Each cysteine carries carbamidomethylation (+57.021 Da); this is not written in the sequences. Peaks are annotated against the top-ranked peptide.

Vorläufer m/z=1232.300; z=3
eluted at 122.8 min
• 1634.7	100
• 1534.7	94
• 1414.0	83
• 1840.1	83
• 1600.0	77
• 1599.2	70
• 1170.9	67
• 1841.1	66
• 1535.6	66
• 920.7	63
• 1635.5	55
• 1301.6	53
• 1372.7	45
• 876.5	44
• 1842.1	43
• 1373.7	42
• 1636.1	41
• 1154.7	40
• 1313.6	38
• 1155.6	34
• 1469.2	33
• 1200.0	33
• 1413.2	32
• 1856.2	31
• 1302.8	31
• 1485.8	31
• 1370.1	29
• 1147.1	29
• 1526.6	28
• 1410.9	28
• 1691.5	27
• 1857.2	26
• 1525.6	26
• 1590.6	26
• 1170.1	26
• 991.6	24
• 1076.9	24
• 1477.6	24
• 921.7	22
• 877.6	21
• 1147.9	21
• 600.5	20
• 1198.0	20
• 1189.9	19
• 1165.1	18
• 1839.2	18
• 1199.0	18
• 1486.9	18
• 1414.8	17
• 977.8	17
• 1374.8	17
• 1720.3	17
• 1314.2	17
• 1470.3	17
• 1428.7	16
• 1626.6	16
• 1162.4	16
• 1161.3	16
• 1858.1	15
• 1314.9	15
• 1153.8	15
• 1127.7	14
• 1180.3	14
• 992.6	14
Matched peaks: 600.5 = y6, 876.5 = y8, 991.6 = y9, 1154.7 = y10, 1301.6 = y11, 1372.7 = y12, 1485.8 = y13, 1840.1 = y16, 920.7 = y16(2+), 1076.9 = y19(2+), 1170.1 = y20(2+), 1313.6 = y23(2+), 1370.1 = y24(2+), 1413.2 = y25(2+), 1477.6 = y26(2+), 1534.7 = y27(2+), 1599.2 = y28(2+), 1634.7 = y29(2+), 1856.2 = b18, 1162.4 = b22(2+), 1198.0 = b23(2+), 1127.7 = y30(3+) or b31(3+), 877.6 = y8 13C, 992.6 = y9 13C, 1155.6 = y10 13C, 1302.8 = y11 13C, 1373.7 = y12 13C, 1486.9 = y13 13C, 1841.1 = y16 13C, 1857.2 = b18 13C
Candidate: VSAGLAENQSLSEAWAKIPEKLAFYDYIGNNPAK (confidence 99%)
Mods: none | Chemical formula: C168H256N42O52 | Bond coverage: 17 of 33 | Protein: Photosystem II CP47 reaction center protein (psbB, P56777) | Protein's organism: Arabidopsis thaliana | Order not fixed by the main ion series: V1-L5, S12-A14, A16-I18, P19-K21, Y27-I28, G29-K34

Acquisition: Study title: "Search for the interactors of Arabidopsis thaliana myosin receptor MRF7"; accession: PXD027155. The sample analysed here came from Arabidopsis thaliana. Sample conditions: strain: Col-0; material: whole seedlings; genotype: wild type; treatment: GFP-Trap pull-down; time: 2 weeks; medium: half-strength MS agar; extract: GFP-Trap co-immunoprecipitate, in-gel trypsin digest. Protease used: trypsin. Measured on LTQ Orbitrap Velos (CID). Fragments were measured at unit resolution, so match them within 0.5 m/z.